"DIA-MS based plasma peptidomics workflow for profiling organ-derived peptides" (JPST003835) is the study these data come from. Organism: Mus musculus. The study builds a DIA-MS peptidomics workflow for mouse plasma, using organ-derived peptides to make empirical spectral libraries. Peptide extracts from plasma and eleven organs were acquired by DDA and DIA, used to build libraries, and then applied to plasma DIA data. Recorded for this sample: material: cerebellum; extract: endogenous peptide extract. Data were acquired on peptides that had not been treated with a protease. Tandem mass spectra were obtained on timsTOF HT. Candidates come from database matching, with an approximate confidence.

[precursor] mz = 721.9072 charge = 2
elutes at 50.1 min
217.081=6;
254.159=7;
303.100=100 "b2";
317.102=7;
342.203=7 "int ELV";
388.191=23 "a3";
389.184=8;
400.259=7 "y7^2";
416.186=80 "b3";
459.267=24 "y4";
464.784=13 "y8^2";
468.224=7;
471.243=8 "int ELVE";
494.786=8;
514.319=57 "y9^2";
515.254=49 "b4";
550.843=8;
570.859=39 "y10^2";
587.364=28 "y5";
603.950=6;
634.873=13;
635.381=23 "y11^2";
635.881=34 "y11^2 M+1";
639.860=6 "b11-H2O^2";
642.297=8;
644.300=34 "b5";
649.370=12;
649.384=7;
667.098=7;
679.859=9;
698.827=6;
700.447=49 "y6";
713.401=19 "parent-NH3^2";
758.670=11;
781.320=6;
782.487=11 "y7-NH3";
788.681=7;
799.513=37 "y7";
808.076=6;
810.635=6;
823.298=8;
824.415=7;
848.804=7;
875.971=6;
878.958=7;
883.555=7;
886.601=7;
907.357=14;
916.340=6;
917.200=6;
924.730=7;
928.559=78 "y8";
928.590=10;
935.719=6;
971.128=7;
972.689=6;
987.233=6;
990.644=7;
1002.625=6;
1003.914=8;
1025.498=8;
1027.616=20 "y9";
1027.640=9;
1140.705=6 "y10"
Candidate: (ac)-MELVEVLKRGVQ [0.99]
Modifications: acetylation on the N-terminus; Elemental formula: C63H111N17O19S; Precursor error: +2.5 ppm; Intensity explained: 71%; Cleavages seen: 8 of 11; Protein match: NADH dehydrogenase [ubiquinone] 1 alpha subcomplex subunit 12 (Ndufa12, Q7TMF3); Residues: 1-12; Taxon: Mus musculus; Precursor neutral mass: 1441.800 Da